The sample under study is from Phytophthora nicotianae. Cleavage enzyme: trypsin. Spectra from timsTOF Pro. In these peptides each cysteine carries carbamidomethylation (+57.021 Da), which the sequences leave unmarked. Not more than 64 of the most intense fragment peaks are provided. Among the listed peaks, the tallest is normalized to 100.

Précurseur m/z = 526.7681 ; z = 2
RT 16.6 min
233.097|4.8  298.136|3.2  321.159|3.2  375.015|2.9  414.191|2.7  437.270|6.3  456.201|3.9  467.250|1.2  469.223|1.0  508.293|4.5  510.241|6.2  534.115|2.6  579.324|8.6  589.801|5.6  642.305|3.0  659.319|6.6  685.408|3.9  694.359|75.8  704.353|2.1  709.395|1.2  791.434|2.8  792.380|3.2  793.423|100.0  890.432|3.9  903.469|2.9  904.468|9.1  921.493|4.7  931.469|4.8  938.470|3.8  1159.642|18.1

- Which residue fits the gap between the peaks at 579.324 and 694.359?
  The two peaks differ by 115.035; this matches aspartate (D), residue mass 115.027.

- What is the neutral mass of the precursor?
  In daltons, 1051.522, from (m/z − 1.00728) × 2.

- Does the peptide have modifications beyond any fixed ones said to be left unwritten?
  No modifications to list.

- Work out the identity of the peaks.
  321.159 (y2-NH3+); 456.201 (b4-H2O+); 508.293 (y4+); 579.324 (y5+); 694.359 (y6+); 793.423 (y7+); 903.469 (y8-H2O+); 904.468 (y8-NH3+); 921.493 (y8+)

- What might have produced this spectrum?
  {"MQVDAAVYR": "firm"}

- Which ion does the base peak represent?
  The ion y7+ gives the peak at m/z 793.423; it corresponds to the last 7 residues (VDAAVYR), charge 1+.